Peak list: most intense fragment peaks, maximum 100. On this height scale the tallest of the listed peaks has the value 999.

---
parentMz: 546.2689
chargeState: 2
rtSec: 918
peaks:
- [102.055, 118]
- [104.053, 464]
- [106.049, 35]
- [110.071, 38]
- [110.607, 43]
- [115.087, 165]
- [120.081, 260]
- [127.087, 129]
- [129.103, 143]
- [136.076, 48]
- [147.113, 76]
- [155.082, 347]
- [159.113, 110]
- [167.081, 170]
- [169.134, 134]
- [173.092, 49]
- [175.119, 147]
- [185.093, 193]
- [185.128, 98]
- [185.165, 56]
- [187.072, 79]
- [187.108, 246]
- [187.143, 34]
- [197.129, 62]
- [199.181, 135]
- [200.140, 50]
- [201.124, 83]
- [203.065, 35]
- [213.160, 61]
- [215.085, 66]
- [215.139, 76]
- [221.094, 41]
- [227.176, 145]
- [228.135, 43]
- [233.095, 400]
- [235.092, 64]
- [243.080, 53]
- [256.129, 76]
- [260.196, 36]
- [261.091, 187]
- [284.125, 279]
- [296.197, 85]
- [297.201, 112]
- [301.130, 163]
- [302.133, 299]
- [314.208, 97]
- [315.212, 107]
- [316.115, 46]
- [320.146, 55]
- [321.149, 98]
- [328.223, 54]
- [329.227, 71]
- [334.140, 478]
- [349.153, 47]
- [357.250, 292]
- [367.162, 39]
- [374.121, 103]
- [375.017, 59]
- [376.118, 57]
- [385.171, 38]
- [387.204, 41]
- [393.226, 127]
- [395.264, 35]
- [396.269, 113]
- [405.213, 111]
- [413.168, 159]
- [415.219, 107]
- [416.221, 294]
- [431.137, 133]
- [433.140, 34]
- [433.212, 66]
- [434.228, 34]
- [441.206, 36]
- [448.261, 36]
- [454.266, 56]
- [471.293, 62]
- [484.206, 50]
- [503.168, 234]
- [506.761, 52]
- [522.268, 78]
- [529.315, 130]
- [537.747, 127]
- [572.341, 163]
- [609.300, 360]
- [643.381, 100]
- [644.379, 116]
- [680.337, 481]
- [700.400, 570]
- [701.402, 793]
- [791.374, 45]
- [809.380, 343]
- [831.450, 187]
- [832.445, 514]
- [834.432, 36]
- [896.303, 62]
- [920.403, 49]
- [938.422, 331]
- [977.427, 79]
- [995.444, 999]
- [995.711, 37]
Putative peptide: EMMGATNPLK
P(correct): 99%
Modified residues: none
Molecular formula: C45H78N12O15S2
Precursor error: +7.5 ppm
Explained intensity: 22%
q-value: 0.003
Neutral mass: 1090.523 Da
Peak annotations: a1 = 102.055, imm. M = 104.053, y1-H2O = 129.103, y1 = 147.113, a2 = 233.095, b2-H2O = 243.080, y2 = 260.196, b2 = 261.091, y3 = 357.250, b3-H2O = 374.121, y8 2+ = 416.221, y4-NH3 = 454.266, y4 = 471.293, precursor-NH3 2+ = 537.747, y5 = 572.341, y6 = 643.381, y7 = 700.400

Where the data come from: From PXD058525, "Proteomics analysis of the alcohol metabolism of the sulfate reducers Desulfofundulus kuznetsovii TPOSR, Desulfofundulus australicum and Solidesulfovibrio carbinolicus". Sample details: organism: Desulfofundulus kuznetsovii; strain: TPOSR; material: cells; genotype: wild type; treatment: electron donor: butanol; dose: 5 mM; medium: sulfate basal medium with cobalt and vitamin B12; time: mid-exponential phase; setting: 55 °C. Proteolysis was carried out with trypsin. Fragmentation: HCD; instrument: Orbitrap Exploris 480.